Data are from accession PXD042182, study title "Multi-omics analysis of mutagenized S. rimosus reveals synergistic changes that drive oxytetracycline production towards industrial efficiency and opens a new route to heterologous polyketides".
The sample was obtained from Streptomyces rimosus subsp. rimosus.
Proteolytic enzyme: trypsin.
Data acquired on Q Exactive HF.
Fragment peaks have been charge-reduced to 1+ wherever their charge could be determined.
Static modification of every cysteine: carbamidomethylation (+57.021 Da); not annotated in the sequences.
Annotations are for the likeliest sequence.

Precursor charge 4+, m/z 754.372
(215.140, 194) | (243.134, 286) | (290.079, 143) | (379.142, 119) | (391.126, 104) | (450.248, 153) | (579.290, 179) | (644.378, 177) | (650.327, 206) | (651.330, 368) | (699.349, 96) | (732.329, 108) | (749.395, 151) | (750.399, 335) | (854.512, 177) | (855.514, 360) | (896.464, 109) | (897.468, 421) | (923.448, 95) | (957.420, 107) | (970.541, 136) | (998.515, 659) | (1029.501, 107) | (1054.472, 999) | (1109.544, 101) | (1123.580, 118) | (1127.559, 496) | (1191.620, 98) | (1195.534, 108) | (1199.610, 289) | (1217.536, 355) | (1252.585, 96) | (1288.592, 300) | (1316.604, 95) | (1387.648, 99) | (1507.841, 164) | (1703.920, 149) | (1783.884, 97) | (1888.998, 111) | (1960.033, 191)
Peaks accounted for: 957.42 -> y(7); 1054.47 -> y(8); 1217.54 -> y(9); 1316.60 -> y(10); 1387.65 -> y(11); 1783.88 -> y(15); 243.13 -> b(2); 215.14 -> a(2)
Candidate: LEVSAPDADPHVPSLVAVYPTNDWHER
Posterior probability: 0.90
Calculated monoisotopic mass: 3013.4570 Da
Backbone bonds with an ion: 7 of 26
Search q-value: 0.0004
Protein: NADH-quinone oxidoreductase subunit C (nuoC1, A0ABY3Z4Q6)
Taxon: Streptomyces rimosus
Observed mass: 3013.459 Da
Order not fixed by the main ion series: L1-E2, V3-V12, P13-V16, T21-R27